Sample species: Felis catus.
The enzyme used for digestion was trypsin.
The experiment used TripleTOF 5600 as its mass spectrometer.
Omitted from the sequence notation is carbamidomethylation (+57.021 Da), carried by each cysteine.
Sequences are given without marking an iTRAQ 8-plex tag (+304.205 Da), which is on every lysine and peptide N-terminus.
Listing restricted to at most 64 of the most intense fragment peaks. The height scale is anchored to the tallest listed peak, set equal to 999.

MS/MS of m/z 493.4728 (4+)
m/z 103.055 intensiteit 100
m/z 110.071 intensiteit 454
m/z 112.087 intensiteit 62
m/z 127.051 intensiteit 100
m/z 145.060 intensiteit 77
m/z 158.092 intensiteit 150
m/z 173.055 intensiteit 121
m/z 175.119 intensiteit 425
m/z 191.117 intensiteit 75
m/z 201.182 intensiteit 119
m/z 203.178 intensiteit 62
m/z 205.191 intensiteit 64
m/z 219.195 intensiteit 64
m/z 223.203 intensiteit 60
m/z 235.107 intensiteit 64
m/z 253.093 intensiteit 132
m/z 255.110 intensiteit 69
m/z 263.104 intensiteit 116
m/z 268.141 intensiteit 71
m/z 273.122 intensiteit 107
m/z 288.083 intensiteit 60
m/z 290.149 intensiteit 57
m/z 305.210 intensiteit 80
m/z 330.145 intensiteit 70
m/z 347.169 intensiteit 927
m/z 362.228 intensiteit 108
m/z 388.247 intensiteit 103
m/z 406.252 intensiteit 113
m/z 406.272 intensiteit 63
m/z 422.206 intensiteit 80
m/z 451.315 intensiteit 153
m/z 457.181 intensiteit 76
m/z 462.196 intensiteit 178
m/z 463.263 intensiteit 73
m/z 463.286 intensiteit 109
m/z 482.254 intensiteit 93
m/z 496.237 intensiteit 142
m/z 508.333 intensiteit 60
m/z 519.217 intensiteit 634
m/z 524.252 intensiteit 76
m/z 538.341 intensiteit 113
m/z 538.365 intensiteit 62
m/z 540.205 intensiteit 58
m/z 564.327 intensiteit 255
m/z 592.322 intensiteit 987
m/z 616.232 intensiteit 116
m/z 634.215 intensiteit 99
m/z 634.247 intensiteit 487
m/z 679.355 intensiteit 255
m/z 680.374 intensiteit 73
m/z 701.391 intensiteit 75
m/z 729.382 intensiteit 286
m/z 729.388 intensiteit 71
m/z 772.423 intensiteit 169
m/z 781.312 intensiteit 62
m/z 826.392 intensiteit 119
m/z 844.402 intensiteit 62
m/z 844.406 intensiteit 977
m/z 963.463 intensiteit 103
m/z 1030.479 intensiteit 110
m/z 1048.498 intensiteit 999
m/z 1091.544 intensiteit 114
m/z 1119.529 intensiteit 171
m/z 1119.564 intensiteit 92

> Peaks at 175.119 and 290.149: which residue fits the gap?
For a gap of 115.030, the match is aspartate (D), with residue mass 115.027.

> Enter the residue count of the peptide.
16 residues long.

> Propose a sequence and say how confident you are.
TGEHDFGAAFDGDGDR
Chance of being right: 99%

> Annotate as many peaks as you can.
110.071: H immonium | 112.087: R-17 immonium | 145.060: DG-28 internal | 158.092: y1-17 | 173.055: DG internal | 175.119: y1 | 235.107: DF-28 internal | 253.093: HD internal | 263.104: DF internal | 273.122: y2-17 | 288.083: DGD internal | 290.149: y2 | 305.210: cleaved tag | 330.145: y3-17 | 347.169: y3 | 457.181: HDFG internal | 462.196: y4 | 463.286: b2 | 496.237: b6^2+ | 519.217: y5 | 564.327: a3 | 592.322: b3 | 616.232: y6-18 | 634.247: y6 | 701.391: a4 | 729.382: b4 | 781.312: y7 | 826.392: b5-18 | 844.406: b5 | 1030.479: b7-18 | 1048.498: b7 | 1091.544: a8 | 1119.529: b8